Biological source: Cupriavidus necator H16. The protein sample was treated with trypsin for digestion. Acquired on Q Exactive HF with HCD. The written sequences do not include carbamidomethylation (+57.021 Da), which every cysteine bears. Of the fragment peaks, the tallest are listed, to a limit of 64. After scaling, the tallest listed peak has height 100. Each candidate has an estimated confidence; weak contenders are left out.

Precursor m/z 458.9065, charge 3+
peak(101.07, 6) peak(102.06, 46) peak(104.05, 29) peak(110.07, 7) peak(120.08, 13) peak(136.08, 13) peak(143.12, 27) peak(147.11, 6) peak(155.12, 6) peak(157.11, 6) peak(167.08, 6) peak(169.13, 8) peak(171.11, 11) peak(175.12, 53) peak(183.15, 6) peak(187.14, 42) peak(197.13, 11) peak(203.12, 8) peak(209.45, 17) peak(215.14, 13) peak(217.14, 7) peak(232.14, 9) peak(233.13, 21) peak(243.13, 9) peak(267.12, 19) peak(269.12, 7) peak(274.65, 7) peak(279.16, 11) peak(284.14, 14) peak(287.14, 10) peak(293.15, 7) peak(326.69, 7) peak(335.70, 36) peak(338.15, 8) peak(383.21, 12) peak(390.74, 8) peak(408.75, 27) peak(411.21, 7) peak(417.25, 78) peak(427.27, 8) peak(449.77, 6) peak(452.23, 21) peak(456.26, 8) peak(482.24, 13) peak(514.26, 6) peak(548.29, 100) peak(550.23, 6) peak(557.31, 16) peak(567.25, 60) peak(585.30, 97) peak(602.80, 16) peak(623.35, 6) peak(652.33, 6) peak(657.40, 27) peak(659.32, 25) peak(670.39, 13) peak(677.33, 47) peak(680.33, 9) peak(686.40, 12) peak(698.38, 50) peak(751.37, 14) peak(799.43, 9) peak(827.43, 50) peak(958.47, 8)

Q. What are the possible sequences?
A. AVREELEMIER
Estimated confidence: 99%
Competing matches: none

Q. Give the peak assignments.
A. 102.06 = immonium E; 104.05 = immonium M; 143.12 = a2; 157.11 = y1-H2O; 171.11 = b2; 175.12 = y1; 215.14 = internal EL-CO; 243.13 = internal EL; 274.65 = y4++; 287.14 = y2-NH3; 293.15 = b5++; 417.25 = y3; 456.26 = b4; 514.26 = internal VREE; 548.29 = y4; 557.31 = a5; 585.30 = b5; 602.80 = y9++; 652.33 = y10++; 659.32 = y5-H2O; 670.39 = a6; 677.33 = y5; 698.38 = b6; 799.43 = a7; 827.43 = b7; 958.47 = b8

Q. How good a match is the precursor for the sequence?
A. Compared with the calculated m/z (458.9064), the error amounts to +0.3 ppm.